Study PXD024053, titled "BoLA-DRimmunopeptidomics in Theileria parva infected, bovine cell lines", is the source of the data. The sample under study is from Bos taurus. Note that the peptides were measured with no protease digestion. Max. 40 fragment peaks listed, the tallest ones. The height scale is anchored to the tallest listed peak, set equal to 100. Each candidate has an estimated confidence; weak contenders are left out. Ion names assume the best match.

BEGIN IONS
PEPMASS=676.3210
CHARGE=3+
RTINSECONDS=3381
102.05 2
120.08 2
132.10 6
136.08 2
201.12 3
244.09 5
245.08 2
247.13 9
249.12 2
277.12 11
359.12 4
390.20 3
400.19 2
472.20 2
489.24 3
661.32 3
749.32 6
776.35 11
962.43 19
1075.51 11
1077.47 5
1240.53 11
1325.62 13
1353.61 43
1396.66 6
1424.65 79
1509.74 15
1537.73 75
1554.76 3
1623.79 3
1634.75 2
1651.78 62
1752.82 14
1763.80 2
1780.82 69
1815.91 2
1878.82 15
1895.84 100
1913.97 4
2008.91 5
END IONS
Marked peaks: 102.05 = imm E; 132.10 = y1; 136.08 = imm Y; 244.09 = int. QD; 245.08 = int. ED; 247.13 = y2; 359.12 = int. NED; 400.19 = b3; 472.20 = y4-H2O; 749.32 = b6; 1077.47 = b9; 1240.53 = b10; 1325.62 = a11; 1353.61 = b11; 1396.66 = a12; 1424.65 = b12; 1509.74 = a13; 1537.73 = b13; 1623.79 = a14; 1634.75 = b14-NH3; 1651.78 = b14; 1752.82 = a15; 1763.80 = b15-NH3; 1780.82 = b15; 1878.82 = b16-NH3; 1895.84 = b16
ID: RQDAYDGRDYIALNEDL [tentative]; or RQDAYDGRDYLALNEDL [tentative]
I/L variants: identical fragment masses.
Precursor neutral mass: 2025.941 Da